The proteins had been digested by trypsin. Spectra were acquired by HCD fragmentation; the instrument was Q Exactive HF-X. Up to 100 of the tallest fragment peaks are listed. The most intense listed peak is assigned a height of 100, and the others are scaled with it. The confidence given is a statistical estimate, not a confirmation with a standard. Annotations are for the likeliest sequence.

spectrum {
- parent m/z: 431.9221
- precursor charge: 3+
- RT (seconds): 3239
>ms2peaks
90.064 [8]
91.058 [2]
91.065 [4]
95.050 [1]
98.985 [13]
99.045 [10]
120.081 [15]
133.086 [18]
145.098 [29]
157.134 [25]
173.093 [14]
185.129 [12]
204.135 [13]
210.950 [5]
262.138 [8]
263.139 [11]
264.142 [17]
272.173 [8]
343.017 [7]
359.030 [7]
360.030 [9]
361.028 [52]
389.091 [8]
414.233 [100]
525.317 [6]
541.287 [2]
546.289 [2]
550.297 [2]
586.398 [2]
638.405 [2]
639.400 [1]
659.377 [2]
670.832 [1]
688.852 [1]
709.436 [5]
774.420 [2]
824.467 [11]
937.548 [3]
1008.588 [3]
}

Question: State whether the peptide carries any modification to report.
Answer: No, none to report.

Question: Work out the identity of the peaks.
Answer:
m/z 525.317: y4
m/z 638.405: y5 +I
m/z 709.436: y6 +A
m/z 824.467: y7 +D
m/z 937.548: y8 +I
m/z 1008.588: y9 +A
m/z 173.093: b2 +TA
m/z 145.098: a2

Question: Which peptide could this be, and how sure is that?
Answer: TAIAIDAIIHQK (very high, 99%)

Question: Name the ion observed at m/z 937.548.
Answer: What appears at m/z 937.548 is y8, namely the last 8 residues (IDAIIHQK), charge 1+.

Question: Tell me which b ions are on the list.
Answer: b2.

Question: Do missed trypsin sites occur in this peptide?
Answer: Zero.

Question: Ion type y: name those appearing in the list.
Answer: y4, y5, y6, y7, y8 and y9.